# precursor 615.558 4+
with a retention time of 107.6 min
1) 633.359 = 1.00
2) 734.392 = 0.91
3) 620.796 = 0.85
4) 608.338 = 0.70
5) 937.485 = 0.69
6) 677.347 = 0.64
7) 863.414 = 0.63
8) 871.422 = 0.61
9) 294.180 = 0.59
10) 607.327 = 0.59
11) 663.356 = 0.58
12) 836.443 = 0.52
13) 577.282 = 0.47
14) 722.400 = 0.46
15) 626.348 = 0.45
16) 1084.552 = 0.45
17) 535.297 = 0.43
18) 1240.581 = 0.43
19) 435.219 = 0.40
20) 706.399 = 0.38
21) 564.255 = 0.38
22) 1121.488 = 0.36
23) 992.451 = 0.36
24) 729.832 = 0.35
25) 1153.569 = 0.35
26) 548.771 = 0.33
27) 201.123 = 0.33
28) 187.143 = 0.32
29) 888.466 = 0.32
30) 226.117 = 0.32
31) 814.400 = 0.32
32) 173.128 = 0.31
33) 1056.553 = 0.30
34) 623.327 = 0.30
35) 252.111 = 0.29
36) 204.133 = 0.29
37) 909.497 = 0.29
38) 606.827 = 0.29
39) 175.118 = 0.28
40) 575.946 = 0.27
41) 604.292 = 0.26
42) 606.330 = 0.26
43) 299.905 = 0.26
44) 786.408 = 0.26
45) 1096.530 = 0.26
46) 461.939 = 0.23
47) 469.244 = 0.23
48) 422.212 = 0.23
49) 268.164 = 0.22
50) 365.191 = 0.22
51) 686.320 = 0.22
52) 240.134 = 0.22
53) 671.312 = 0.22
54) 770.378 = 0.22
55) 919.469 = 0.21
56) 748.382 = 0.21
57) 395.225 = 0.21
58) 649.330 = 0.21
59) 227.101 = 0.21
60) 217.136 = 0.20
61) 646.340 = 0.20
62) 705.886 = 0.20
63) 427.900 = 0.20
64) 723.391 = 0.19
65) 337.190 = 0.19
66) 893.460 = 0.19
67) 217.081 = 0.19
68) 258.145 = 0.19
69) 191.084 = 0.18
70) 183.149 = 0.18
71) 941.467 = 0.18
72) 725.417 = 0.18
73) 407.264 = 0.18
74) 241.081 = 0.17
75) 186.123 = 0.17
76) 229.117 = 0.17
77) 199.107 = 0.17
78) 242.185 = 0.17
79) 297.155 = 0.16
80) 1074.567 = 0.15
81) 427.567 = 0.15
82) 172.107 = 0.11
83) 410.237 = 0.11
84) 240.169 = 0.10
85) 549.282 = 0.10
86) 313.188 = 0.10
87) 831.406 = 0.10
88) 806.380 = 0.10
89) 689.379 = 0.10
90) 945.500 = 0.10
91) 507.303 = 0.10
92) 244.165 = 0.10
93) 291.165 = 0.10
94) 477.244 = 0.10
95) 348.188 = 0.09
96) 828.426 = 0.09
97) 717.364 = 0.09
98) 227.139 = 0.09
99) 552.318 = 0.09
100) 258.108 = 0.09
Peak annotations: y2 +GK 204.133, y3 +S 291.165, y4 +G 348.188, y5 +S 435.219, y6 +E 564.255, y7 +L 677.347, y8 +H 814.400, y9 +G 871.422, y11 +PQ 1096.530, y11^2 548.771, y12 +G 1153.569, y12^2 577.282, y13 +S 1240.581, y13^2 620.796, y14^2 +M 686.320, y15^2 +S 729.832, y18^2 +PGL 863.414, y18^3 575.946, b3 +GGH 252.111, b4 +I 365.191, b5 +G 422.212, b6 +L 535.297, b7 +Q 663.356, b8 +A 734.392, b10 +PG 888.466, y2-18 186.123, y17-17^2 806.380, b8-17 717.364, a6 507.303, a8 706.399, internal APG 226.117, internal GLS-18 240.134, internal GLS 258.145, internal PGL 268.164, internal QAP 297.155, internal LQA 313.188, internal LQAP 410.237
Match: GGHIGLQAPGLSMSGPQGHLESGSGK
Conf.: 0.99
Runners-up: none close
Mods: none
Formula: C103H167N33O35S
Monoisotopic mass: 2458.2023 Da
Intensity explained: 43%
Cleavages seen: 20 of 25
Source protein: AHNAK nucleoprotein (AHNAK, A0A5F7ZZ82)
Order not shown by the fragments: G1-H3, P9-G10, P16-Q17, G25-K26

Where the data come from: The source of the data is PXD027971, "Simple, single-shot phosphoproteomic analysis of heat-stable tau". The study's record names Macaca mulatta and Rattus norvegicus. Heat-stable (boiled, high salt, beta-mercaptoethanol) brain lysate; DTT or TCEP reduction, iodoacetamide alkylation, trypsin digestion, C18 desalting; total or TiO2-enriched phosphopeptides; nanoAcquity C18 140 min gradient, Q Exactive Plus, top-20 DDA HCD. The sample: material: dorsolateral prefrontal cortex; time: 28.6 years of age; age group: aged; extract: heat-stable fraction, total lysate (unenriched). The proteins were cleaved with trypsin.